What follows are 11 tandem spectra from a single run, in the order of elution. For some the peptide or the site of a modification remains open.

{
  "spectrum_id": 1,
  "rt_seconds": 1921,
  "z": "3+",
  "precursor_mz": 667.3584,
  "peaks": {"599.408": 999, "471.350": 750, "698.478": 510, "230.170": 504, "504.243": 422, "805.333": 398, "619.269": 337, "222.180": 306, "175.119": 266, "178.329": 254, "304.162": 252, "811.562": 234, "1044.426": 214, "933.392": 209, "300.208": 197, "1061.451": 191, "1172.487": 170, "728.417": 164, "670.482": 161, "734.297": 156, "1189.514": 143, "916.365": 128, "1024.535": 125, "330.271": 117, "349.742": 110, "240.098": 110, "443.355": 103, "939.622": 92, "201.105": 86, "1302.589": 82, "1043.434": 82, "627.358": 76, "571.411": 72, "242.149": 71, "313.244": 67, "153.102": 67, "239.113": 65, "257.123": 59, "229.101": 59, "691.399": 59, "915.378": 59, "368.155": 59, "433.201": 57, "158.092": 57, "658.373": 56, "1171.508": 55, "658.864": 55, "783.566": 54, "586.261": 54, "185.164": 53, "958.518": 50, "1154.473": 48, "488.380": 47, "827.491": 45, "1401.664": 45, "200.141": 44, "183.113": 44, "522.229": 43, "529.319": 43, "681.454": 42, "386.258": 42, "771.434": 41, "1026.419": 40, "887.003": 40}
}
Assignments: 175.12: y1 +R, 304.16: y2 +E, 433.20: y3 +E, 504.24: y4 +A, 619.27: y5 +D, 734.30: y6 +D, 805.33: y7 +A, 933.39: y8 +Q, 1061.45: y9 +Q, 1189.51: y10 +Q, 1302.59: y11 +L, 1401.66: y12 +V, 471.35: b2 +K(tmt)I, 599.41: b3 +Q, 300.21: b3(2+), 698.48: b4 +V, 349.74: b4(2+), 811.56: b5 +L, 939.62: b6 +Q, 691.40: b10(2+), 158.09: y1-NH3, 915.38: y8-H2O, 916.37: y8-NH3, 1043.43: y9-H2O, 1044.43: y9-NH3, 522.23: y9-H2O(2+), 1171.51: y10-H2O, 1172.49: y10-NH3, 681.45: b4-NH3, 330.27: a1, 443.36: a2, 571.41: a3, 670.48: a4, 783.57: a5, 242.15: internal IQ, 257.12: internal QQ, 230.17: intact tag
Interpretation: K(tmt)IQVLQQQADDAEER
Reliability: 85%
Next best: (tmt)-KIQVLQQQADDAEER 10%
The peaks do not settle the modification site.

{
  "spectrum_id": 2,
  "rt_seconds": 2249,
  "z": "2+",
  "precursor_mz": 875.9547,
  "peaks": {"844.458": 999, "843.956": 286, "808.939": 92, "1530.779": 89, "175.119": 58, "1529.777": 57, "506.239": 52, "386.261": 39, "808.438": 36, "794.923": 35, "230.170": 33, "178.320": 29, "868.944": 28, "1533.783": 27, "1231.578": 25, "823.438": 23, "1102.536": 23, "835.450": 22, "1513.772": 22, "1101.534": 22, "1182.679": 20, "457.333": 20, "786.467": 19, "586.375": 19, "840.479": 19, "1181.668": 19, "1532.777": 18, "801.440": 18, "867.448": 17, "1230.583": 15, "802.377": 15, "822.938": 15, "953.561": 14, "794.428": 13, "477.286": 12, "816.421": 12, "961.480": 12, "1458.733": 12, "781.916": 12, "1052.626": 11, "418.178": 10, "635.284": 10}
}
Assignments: 175.12: y1 +R, 506.24: y4 +AME, 635.28: y5 +E, 961.48: y8 +NIV, 457.33: b2 +VK(tmt), 586.38: b3 +E, 418.18: y3-NH3, 1101.53: y10-CH4SO, 1230.58: y11-CH4SO, 840.48: b6-CH4SO, 953.56: b7-CH4SO, 1052.63: b8-CH4SO, 1181.67: b9-CH4SO, 843.96: p-CH4SO(2+), 867.45: p-NH3(2+), 230.17: intact tag, 1102.54: y10-CH4SO M+1, 1182.68: b9-CH4SO M+1
Interpretation: VK(tmt)EGM(ox)NIVEAMER
Reliability: 90%
Next best: none in contention

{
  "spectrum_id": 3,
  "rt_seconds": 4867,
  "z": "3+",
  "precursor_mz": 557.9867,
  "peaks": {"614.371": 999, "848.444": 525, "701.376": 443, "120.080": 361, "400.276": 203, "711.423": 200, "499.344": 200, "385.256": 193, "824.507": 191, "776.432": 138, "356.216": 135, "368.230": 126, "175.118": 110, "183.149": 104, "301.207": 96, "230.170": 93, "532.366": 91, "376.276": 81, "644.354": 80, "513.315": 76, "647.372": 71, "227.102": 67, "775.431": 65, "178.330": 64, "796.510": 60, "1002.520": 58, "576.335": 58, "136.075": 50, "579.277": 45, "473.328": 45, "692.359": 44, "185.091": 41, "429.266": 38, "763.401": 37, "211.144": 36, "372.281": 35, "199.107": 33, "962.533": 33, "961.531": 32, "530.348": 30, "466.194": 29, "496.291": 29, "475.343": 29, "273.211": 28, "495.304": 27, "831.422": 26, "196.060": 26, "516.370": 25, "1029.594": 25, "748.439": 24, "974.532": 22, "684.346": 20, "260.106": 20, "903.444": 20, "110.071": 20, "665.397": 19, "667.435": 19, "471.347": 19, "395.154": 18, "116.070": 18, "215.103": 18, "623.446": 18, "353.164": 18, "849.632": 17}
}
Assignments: 175.12: y1 +R, 385.26: y3 +PI, 513.32: y4 +Q, 644.35: y5 +M, 701.38: y6 +G, 848.44: y7 +F, 961.53: y8 +L, 301.21: b1 +(tmt)-A, 400.28: b2 +V, 499.34: b3 +V, 614.37: b4 +D, 711.42: b5 +P, 824.51: b6 +L, 368.23: y3-NH3, 495.30: y4-H2O, 496.29: y4-NH3, 684.35: y6-NH3, 831.42: y7-NH3, 273.21: a1, 372.28: a2, 471.35: a3, 796.51: a6, 183.15: internal PL-CO, 211.14: internal PL, 215.10: internal VD, 260.11: internal MQ, 120.08: imm F, 230.17: intact tag, 962.53: y8 M+1
Interpretation: (tmt)-AVVDPLFGMQPIR
Reliability: 99%
Next best: none in contention

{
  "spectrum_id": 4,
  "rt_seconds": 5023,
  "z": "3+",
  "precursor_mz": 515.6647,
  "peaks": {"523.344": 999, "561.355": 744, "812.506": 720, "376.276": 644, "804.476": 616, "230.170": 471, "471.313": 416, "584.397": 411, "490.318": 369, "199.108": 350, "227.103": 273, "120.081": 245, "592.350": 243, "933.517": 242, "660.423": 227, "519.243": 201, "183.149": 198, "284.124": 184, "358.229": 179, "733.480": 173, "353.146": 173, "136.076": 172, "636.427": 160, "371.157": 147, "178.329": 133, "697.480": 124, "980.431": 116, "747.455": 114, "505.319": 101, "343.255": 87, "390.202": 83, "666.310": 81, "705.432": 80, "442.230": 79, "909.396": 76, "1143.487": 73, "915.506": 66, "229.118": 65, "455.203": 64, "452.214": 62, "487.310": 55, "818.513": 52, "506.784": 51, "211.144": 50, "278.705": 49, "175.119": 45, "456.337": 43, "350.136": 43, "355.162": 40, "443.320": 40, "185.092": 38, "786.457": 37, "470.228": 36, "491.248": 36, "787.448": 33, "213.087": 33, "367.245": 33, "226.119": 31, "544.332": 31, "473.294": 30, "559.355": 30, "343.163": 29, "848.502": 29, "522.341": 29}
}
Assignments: 376.28: y1 +K(tmt), 523.34: y2 +F, 636.43: y3 +I, 733.48: y4 +P, 367.25: y4(2+), 848.50: y5 +D, 358.23: b1 +(tmt)-Q, 471.31: b2 +L, 584.40: b3 +I, 697.48: b4 +L, 812.51: b5 +D, 443.32: a2, 120.08: imm F, 230.17: intact tag
Interpretation: (tmt)-QLILDPIFK(tmt)
Reliability: 99%
Next best: none in contention

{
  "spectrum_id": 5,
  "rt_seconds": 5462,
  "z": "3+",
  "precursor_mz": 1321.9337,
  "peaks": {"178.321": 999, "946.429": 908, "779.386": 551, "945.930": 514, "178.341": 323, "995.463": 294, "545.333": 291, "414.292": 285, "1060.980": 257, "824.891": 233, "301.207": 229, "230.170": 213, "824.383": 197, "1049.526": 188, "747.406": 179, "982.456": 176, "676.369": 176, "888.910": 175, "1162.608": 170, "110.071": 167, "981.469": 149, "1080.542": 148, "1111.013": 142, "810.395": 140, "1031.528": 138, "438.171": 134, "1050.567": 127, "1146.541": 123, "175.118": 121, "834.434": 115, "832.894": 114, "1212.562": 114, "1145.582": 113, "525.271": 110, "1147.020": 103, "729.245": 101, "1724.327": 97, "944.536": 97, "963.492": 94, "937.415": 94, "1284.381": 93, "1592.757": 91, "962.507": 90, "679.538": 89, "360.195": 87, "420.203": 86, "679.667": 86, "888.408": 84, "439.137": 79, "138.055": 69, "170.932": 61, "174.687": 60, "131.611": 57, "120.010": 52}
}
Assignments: 175.12: y1 +R, 420.20: y3 +MN, 779.39: y6 +PYV, 301.21: b1 +(tmt)-A, 414.29: b2 +I, 545.33: b3 +M, 676.37: b4 +M, 747.41: b5 +A, 834.43: b6 +S, 962.51: b7 +Q, 1049.53: b8 +S, 1162.61: b9 +L, 824.38: b13(2+), 888.41: b14(2+) +Q, 945.93: b15(2+) +D, 995.46: b16(2+) +V, 1060.98: b17(2+) +M, 1031.53: b8-H2O, 1145.58: b9-NH3, 937.42: b15-NH3(2+), 438.17: internal GHQD, 110.07: imm H, 230.17: intact tag, 824.89: b13(2+) M+1, 888.91: b14(2+) M+1, 946.43: b15(2+) M+1
Interpretation: (tmt)-AIMMASQSLMC(cam)GHQDVMVAGGMESMSNVPYVMNR selected as M+2
Reliability: 95%
Next best: none in contention

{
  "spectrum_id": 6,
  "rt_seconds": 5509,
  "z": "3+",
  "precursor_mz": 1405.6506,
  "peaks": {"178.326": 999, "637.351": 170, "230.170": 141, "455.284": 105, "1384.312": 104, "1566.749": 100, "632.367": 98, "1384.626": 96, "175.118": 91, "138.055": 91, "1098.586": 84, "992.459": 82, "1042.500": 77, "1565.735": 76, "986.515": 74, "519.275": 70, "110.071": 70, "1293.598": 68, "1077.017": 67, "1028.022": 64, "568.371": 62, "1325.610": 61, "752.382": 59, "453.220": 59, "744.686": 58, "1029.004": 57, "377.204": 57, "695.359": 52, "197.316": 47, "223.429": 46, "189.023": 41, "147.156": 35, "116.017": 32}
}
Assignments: 175.12: y1 +R, 453.22: y3 +MF, 637.35: y5 +LA, 752.38: y6 +D, 1565.74: y14, 377.20: b1 +(tmt)-M(ox), 519.28: b3 +AA, 632.37: b4 +I, 1098.59: b9-CH4SO, 110.07: imm H, 230.17: intact tag, 1566.75: y14 M+1
Interpretation: (tmt)-M(ox)AAISESNINLC(cam)GSHC(cam)GVSIGEDGPSQMALEDLAMFR selected as M+2
Reliability: 60%
Next best: anything else 40%

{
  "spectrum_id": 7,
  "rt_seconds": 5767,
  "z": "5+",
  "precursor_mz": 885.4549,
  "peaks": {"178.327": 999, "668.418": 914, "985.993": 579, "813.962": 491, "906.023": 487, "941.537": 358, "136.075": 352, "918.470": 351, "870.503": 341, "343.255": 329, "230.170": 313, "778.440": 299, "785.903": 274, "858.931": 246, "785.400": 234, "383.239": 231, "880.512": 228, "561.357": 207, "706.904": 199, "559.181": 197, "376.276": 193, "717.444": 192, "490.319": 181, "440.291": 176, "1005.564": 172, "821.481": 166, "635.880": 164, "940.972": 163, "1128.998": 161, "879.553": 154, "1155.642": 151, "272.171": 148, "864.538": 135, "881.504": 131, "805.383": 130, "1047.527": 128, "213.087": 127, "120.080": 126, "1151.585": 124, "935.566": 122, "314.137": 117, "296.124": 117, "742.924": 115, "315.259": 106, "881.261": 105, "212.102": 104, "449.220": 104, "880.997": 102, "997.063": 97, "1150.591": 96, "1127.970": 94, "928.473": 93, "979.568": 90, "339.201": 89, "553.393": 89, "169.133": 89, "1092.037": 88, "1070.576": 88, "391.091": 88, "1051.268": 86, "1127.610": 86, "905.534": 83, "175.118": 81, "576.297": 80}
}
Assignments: 376.28: y1 +K(tmt), 490.32: y2 +N, 561.36: y3 +A, 717.44: y5 +GV, 880.51: y6 +Y, 979.57: y7 +V, 805.38: b5, 918.47: b6 +I, 785.40: b12(2+), 858.93: b13(2+) +F, 120.08: imm F, 136.08: imm Y, 230.17: intact tag, 785.90: b12(2+) M+1
Interpretation: (tmt)-YMGSHIPESPLQFYVNYPNSGSVSAYGPGLVYGVANK(tmt) selected as M+2
Reliability: 85%
Next best: anything else 15%

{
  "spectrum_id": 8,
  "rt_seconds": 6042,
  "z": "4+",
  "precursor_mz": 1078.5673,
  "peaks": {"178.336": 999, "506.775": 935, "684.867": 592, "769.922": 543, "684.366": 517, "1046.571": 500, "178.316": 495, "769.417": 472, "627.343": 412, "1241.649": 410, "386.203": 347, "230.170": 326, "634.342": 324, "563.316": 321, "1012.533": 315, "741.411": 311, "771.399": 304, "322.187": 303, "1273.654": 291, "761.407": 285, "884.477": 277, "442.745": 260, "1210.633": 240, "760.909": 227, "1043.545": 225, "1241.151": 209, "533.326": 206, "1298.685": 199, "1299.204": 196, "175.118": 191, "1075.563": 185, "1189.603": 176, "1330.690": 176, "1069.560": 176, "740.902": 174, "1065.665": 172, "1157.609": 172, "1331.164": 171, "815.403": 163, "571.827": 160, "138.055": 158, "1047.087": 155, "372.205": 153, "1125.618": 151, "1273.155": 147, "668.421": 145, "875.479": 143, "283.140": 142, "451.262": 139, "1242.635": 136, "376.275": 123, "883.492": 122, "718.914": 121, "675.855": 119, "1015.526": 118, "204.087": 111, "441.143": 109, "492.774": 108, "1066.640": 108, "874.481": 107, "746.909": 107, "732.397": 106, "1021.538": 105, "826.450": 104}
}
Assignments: 175.12: y1 +R, 533.33: y6(2+), 1075.56: y16(2+), 1273.16: y20(2+), 634.34: b3 +(tmt)-FQE, 771.40: b4 +H, 386.20: b4(2+), 884.48: b5 +L, 442.75: b5(2+), 1012.53: b6 +Q, 506.78: b6(2+), 1125.62: b7 +L, 563.32: b7(2+), 627.34: b8(2+) +Q, 684.37: b9(2+) +N, 740.90: b10(2+) +L, 769.42: b11(2+) +G, 1043.55: y16-CH4SO(2+), 1241.15: y20-CH4SO(2+), 675.86: b9-NH3(2+), 732.40: b10-NH3(2+), 760.91: b11-NH3(2+), 874.48: b13-NH3(2+), 1015.53: b16-NH3(2+), 283.14: internal NPA, 230.17: intact tag, 684.87: b9(2+) M+1, 761.41: b11-NH3(2+) M+1, 769.92: b11(2+) M+1, 1241.65: y20-CH4SO(2+) M+1, 1273.65: y20(2+) M+1
Interpretation: (tmt)-FQEHLQLQNLGINPANIGFSTLTM(ox)ESDK(tmt)FIC(cam)IR selected as M+2
Reliability: 70%
Next best: (tmt)-FQEHLQLQNLGINPAN(deam)IGFSTLTM(ox)ESDK(tmt)FIC(cam)IR selected as M+1 10%; (tmt)-FQEHLQLQNLGIN(deam)PANIGFSTLTM(ox)ESDK(tmt)FIC(cam)IR selected as M+1 5%; anything else 15%
The extra dalton could be deamidation or an isotope peak.

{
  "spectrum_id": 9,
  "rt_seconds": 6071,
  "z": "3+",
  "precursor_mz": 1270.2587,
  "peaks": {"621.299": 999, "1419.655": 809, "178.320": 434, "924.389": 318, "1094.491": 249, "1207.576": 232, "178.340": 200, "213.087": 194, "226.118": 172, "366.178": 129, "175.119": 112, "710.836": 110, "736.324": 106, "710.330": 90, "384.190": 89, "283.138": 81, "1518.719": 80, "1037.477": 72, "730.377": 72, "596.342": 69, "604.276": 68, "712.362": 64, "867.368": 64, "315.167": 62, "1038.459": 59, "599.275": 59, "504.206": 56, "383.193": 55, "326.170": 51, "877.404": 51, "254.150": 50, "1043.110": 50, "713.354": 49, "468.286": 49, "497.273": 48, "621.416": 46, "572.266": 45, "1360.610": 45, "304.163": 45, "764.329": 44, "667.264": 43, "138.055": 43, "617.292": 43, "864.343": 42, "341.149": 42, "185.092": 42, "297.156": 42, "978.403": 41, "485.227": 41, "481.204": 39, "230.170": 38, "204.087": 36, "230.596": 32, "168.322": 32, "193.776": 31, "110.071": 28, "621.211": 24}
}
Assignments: 175.12: y1 +R, 304.16: y2 +E, 621.30: y5 +GPY, 736.32: y6 +D, 867.37: y7 +M, 924.39: y8 +G, 1037.48: y9 +L, 1094.49: y10 +G, 1207.58: y11 +L, 1419.66: y13 +PD, 710.33: y13(2+), 1518.72: y14 +V, 504.21: b5, 617.29: b6 +L, 730.38: b7 +L, 604.28: y5-NH3, 599.28: b6-H2O, 712.36: b7-H2O, 713.35: b7-NH3, 185.09: internal DP-CO, 213.09: internal DP, 226.12: internal PQ, 283.14: internal PQG, 297.16: internal NSL-H2O, 315.17: internal NSL, 326.17: internal PDL, 383.19: internal PDLG, 384.19: internal PQGT, 497.27: internal PQGTL, 596.34: internal PQGTLV, 710.84: y13(2+) M+1
Interpretation: SSQNSLLSDGFGSNVGEDPQGTLVPDLGLGMDGPYER
Reliability: 90%
Next best: none in contention

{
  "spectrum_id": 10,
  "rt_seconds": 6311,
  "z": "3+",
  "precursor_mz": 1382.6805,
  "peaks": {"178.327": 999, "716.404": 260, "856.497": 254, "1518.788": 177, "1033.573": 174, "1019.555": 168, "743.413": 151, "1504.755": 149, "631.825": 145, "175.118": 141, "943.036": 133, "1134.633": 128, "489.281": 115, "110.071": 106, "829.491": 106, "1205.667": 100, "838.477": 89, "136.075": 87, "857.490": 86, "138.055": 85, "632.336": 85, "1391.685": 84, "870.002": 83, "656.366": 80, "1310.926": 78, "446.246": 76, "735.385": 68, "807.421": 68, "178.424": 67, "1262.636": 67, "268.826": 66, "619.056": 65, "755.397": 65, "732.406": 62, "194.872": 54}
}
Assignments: 175.12: y1 +R, 489.28: y4 +NSL, 716.40: y6 +NI, 829.49: y7 +I, 1033.57: y9 +GF, 1134.63: y10 +T, 1205.67: y11 +A, 1518.79: y14 +PTD, 446.25: b2 +(tmt)-ES, 743.41: b5 +PLS, 856.50: b6 +L, 1019.56: b7 +Y, 1262.64: b9 +NE, 1391.69: b10 +E, 1504.76: b11 +L, 838.48: b6-H2O, 136.08: imm Y
Interpretation: (tmt)-ESPLSLYNEELVSMNVQGDYEPTDATGFININSLR selected as M+1
Reliability: 90%
Next best: none in contention

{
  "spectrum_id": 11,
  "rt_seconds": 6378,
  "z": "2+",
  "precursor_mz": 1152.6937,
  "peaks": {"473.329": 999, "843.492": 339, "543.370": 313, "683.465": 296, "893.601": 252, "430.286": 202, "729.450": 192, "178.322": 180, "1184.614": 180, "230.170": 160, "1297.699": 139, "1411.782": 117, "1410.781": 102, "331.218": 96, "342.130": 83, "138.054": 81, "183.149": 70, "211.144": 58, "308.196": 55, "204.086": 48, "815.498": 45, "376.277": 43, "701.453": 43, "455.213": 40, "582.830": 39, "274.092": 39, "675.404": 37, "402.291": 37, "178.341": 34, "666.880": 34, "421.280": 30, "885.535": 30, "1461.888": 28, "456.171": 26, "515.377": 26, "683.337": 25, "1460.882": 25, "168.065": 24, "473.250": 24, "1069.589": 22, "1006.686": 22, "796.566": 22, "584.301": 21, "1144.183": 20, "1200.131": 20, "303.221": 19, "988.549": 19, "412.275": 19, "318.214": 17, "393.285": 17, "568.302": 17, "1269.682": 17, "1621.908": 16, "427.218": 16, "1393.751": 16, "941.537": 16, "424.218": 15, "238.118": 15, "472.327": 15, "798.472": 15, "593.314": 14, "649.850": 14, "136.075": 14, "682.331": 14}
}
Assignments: 376.28: y1 +K(tmt), 473.33: y2 +P, 683.47: y4 +PI, 893.60: y6 +PL, 1006.69: y7 +I, 1460.88: y11, 331.22: b1 +(tmt)-T, 430.29: b2 +V, 543.37: b3 +L, 729.45: b4 +W, 843.49: b5 +N, 1069.59: b7 +PE, 1184.61: b8 +D, 1297.70: b9 +L, 1410.78: b10 +I, 412.28: b2-H2O, 1393.75: b10-NH3, 303.22: a1, 402.29: a2, 515.38: a3, 701.45: a4, 815.50: a5, 183.15: internal IP-CO, 211.14: internal IP, 308.20: internal PLP, 342.13: internal PED, 421.28: internal IPLP, 455.21: internal PEDL, 456.17: internal NPED, 568.30: internal PEDLI, 230.17: intact tag, 1411.78: b10 M+1, 1461.89: y11 M+1
Interpretation: (tmt)-TVLWNPEDLIPLPIPK(tmt) selected as M+1
Reliability: 99%
Next best: none in contention

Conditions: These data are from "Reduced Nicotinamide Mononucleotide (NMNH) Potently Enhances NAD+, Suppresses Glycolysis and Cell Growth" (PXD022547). The sample derives from Homo sapiens. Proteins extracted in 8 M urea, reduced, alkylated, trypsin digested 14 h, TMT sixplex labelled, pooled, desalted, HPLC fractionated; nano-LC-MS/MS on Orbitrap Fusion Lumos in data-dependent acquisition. Sample conditions: material: cultured cells. The peptides come from proteins digested with trypsin. Spectra from Orbitrap Fusion Lumos, fragmentation method HCD.